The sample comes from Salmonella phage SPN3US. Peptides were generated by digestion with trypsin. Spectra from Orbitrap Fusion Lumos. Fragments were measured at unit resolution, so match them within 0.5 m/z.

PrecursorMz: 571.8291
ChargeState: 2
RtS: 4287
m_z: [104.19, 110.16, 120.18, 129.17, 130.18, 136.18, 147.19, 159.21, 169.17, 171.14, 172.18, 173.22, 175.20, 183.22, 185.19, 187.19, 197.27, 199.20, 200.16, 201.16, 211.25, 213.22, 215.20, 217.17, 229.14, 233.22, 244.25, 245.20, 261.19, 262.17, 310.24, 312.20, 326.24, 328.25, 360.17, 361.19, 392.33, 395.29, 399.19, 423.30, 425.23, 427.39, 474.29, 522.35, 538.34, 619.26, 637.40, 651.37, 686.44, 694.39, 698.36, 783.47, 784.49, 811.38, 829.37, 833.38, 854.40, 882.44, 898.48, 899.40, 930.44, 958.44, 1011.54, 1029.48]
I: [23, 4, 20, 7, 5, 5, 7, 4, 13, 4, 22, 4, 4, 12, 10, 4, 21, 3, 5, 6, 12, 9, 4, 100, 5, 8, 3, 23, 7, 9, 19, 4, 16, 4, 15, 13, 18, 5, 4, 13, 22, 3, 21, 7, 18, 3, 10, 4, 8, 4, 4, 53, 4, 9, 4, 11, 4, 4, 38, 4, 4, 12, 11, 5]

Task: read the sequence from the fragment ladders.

The precursor, m/z 571.8291 with charge state 2+, has neutral mass 1141.644 Da.

y ladder, read from the C-terminal end, beginning with water plus a proton (19.018):
y1 147.19: +128.17 = K/Q
y2 262.17: +114.98 = D
y3 361.19: +99.02 = V
y4 474.29: +113.10 = L/I
y6 686.44: +212.15 = tentatively D + P, or L/I + V, order unknown
y7 783.47: +97.03 = P
y8 898.48: +115.01 = D
y9 1011.54: +113.06 = L/I
From the last y ion to the whole peptide (MH+): 131.11 = M

b fragments, read from the N-terminus, starting with one proton (1.007):
b2 245.20: +244.19 = tentatively D + E, or F + P, or L/I + M, or M(+15.99) + P, order unknown
b3 360.17: +114.97 = D

So far the sequence reads MLDP<212.15>LVD(K/Q), with masses in place of the unread parts. L = Leu or Ile.

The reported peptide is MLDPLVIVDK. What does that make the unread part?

Gap 212.15 -> LV (212.152)
The whole peptide comes to 1141.642 Da, against 1141.644 measured.

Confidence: almost certain
Fragment matches: 147.19 = y1 | 262.17 = y2 | 361.19 = y3 | 474.29 = y4 | 686.44 = y6 | 783.47 = y7 | 392.33 = y7++ | 898.48 = y8 | 1011.54 = y9 | 245.20 = b2 | 360.17 = b3 | 129.17 = y1-H2O | 651.37 = b6-H2O | 217.17 = a2 | 784.49 = y7 isotope | 899.40 = y8 isotope